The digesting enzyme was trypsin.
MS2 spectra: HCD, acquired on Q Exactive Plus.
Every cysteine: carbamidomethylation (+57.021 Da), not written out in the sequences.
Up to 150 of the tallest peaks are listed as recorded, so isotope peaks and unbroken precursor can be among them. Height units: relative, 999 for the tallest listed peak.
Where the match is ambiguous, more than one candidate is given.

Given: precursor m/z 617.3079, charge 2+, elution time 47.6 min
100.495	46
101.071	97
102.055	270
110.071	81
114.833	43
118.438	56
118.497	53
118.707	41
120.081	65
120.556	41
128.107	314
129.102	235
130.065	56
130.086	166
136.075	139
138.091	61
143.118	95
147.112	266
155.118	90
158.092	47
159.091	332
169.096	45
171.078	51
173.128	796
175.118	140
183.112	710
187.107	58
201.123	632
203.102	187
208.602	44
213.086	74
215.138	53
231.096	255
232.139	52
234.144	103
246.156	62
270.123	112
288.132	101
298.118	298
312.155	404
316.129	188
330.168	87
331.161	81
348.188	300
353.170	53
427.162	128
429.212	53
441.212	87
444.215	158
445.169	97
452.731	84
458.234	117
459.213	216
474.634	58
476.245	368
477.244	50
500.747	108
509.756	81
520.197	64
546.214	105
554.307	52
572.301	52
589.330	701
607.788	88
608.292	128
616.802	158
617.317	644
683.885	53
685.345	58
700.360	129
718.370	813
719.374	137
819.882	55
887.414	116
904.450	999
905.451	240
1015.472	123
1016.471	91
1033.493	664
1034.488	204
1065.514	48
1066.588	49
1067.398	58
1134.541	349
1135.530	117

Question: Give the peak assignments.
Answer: 101.071 imm. Q, 102.055 imm. E, 129.102 y1-H2O, 130.086 y1-NH3, 147.112 y1, 159.091 imm. W, 173.128 a2, 183.112 b2-H2O, 201.123 b2, 203.102 int TE-CO, 213.086 int TE-H2O, 231.096 int TE, 234.144 y2, 288.132 int EW-CO, 298.118 int EW-H2O, 312.155 b3-H2O, 316.129 int EW, 330.168 b3, 331.161 y3-NH3, 348.188 y3, 427.162 int EWE-H2O, 429.212 int WEL, 444.215 y7-NH3++, 445.169 int EWE, 452.731 y7++, 458.234 y4-H2O, 476.245 y4, 477.244 y4 M+1, 572.301 y5-NH3, 589.330 y5, 700.360 y6-H2O, 718.370 y6, 719.374 y6 M+1, 887.414 y7-NH3, 904.450 y7, 905.451 y7 M+1, 1015.472 y8-H2O, 1016.471 y8-H2O M+1, 1033.493 y8, 1034.488 y8 M+1, 1134.541 y9

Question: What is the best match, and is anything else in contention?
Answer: VTEWELQNSK
Chance of being right: 99%

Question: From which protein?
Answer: AIR9-like A9 domain-containing protein (AXG93_1356s1290, A0A176WSX8), residues 373 to 382; it is shared, with other genes numbering 1.